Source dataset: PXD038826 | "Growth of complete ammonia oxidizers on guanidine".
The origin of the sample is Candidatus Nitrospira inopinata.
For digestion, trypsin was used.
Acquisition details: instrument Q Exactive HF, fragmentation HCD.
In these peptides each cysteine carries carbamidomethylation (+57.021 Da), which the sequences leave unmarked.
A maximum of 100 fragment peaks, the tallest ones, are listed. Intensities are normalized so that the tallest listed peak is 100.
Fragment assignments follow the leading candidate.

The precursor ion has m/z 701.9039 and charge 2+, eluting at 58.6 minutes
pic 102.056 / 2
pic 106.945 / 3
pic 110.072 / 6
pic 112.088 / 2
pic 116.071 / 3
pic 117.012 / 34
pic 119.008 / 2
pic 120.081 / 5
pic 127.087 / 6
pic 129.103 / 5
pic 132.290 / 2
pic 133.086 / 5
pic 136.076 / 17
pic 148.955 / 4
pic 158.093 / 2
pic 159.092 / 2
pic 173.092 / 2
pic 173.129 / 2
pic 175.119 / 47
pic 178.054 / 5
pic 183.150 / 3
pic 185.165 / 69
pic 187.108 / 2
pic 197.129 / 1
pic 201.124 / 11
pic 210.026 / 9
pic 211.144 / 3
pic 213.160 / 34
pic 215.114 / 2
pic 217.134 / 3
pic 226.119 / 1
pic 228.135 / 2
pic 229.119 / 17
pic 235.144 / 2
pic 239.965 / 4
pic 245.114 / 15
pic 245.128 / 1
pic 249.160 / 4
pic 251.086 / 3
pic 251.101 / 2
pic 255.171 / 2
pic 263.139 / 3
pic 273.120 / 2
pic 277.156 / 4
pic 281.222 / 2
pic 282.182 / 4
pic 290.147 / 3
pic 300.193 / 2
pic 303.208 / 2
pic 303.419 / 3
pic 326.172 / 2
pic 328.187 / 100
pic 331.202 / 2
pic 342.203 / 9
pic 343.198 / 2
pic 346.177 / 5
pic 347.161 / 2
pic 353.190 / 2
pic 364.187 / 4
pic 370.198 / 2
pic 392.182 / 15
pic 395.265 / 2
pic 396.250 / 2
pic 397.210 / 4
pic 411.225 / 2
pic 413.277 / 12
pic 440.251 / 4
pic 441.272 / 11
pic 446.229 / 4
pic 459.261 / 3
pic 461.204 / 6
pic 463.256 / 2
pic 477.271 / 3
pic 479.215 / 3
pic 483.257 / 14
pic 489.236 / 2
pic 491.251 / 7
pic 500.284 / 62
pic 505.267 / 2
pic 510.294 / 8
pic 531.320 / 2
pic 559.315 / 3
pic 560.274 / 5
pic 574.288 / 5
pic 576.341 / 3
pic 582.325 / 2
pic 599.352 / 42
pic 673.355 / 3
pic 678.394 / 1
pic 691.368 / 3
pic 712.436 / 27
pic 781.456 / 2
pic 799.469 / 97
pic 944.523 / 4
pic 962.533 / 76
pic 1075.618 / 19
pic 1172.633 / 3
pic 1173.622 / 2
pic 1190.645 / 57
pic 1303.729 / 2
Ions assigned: R-NH3 immonium at 112.088; Y immonium at 136.076; y1-NH3 at 158.093; int(SI-CO) at 173.129; y1 at 175.119; int(PI-CO) at 183.150; a2 at 185.165; int(VP) at 197.129; int(SI) at 201.124; int(PI) at 211.144; b2 at 213.160; int(ID) at 229.119; int(LY-CO) at 249.160; int(YS) at 251.101; y2-NH3 at 273.120; int(LY) at 277.156; y2 at 290.147; a3 at 300.193; int(PID) at 326.172; b3 at 328.187; int(IDL) at 342.203; int(LYS-H2O) at 346.177; int(LYS) at 364.187; int(DLY) at 392.182; a4 at 413.277; b4 at 441.272; int(YSIV) at 463.256; int(LYSI) at 477.271; int(DLYS) at 479.215; y4-NH3 at 483.257; y4 at 500.284; int(IDLY) at 505.267; y5-NH3 at 582.325; y5 at 599.352; b6-H2O at 673.355; b6 at 691.368; y6 at 712.436; y7-H2O at 781.456; y7 at 799.469; y8-H2O at 944.523; y8 at 962.533; y9 at 1075.618; y10-H2O at 1172.633; y10-NH3 at 1173.622; y10 at 1190.645; y11 at 1303.729
Peptide: VIDLYSIVPIDR (firm, 99%)
PTMs: none
Chemical formula: C65H107N15O19
Error: +4.6 ppm
Backbone bonds with an ion: 10 of 11
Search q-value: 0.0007
Protein: Transketolase (tktA, A0A0S4KS21)
Residues: 532-543
Organism: Candidatus Nitrospira
Order taken from the database: P9-I10